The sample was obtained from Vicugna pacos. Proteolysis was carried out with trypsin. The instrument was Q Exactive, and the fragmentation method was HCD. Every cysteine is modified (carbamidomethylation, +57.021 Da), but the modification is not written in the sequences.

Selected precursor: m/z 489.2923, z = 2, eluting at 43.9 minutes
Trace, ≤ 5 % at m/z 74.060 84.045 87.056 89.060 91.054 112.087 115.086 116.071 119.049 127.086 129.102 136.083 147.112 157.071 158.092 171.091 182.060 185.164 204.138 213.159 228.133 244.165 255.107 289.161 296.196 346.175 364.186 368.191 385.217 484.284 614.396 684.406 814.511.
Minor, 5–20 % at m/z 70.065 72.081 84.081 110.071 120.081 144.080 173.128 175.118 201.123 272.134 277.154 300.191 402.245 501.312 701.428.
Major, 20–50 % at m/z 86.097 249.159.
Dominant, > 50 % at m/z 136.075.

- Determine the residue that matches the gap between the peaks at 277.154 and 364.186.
  Subtraction gives 87.032, which matches the residue mass of serine (S) (87.032).

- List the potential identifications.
  YLSLVLNR (confidence 0.99)

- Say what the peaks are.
  - 175.118: y1+ +R
- 289.161: y2+ +N
- 402.245: y3+ +L
- 501.312: y4+ +V
- 614.396: y5+ +L
- 701.428: y6+ +S
- 814.511: y7+ +L
- 277.154: b2+ +YL
- 364.186: b3+ +S
- 158.092: y1-NH3+
- 272.134: y2-NH3+
- 385.217: y3-NH3+
- 484.284: y4-NH3+
- 684.406: y6-NH3+
- 346.175: b3-H2O+
- 249.159: a2+
- 173.128: internal-LS-CO
- 185.164: internal-LV-CO
- 201.123: internal-LS
- 213.159: internal-LV
- 228.133: internal-LN
- 300.191: internal-SLV
- 72.081: imm. V
- 86.097: imm. L/I
- 87.056: imm. N
- 112.087: imm. R-NH3
- 136.075: imm. Y